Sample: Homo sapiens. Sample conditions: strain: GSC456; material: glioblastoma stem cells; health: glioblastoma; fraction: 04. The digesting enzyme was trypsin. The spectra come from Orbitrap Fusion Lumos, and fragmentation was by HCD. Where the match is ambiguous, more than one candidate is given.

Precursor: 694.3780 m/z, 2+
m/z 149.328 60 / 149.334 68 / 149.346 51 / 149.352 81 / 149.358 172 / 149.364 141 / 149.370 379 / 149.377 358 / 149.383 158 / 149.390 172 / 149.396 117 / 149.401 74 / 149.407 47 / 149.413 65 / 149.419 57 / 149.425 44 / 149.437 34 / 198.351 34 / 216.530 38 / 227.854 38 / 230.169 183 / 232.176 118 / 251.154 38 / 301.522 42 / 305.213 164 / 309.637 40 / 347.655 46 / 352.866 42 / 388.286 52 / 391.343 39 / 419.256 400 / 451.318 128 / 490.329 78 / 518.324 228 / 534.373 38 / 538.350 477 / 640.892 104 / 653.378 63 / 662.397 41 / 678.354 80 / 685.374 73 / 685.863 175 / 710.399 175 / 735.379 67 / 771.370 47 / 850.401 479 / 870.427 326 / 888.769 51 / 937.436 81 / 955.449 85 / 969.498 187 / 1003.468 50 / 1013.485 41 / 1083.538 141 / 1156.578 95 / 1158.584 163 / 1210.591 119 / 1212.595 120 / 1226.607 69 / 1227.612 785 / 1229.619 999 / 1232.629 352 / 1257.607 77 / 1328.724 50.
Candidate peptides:
#1 [TMTpro]-NVC[Carbamidomethyl]GDSK[TMTpro], confident
Mods: a TMTpro tag on the N-terminus, carbamidomethylation on C3 and a TMTpro tag on K7 | Calculated monoisotopic mass: 1386.7422 Da | Mass error: -0.6 ppm | Share of listed intensity explained: 34% | Bonds covered: 6 of 6 | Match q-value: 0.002 | Protein match: Elongation factor 1-alpha 2 (EEF1A2, Q05639) | Position in protein: 324-330 | Neutral mass: 1386.741 Da | Cleavage: one end was not made by the enzyme | Residues the ladder does not order: none
Labelled peaks: 451.32 (y1+), 538.35 (y2+), 653.38 (y3+), 710.40 (y4+), 870.43 (y5+), 969.50 (y6+), 419.26 (b1+), 518.32 (b2+), 678.35 (b3+), 735.38 (b4+), 850.40 (b5+), 937.44 (b6+), 490.33 (a2+), 685.37 (parent-H2O++), 685.86 (parent-NH3++), 305.21 (tag ion)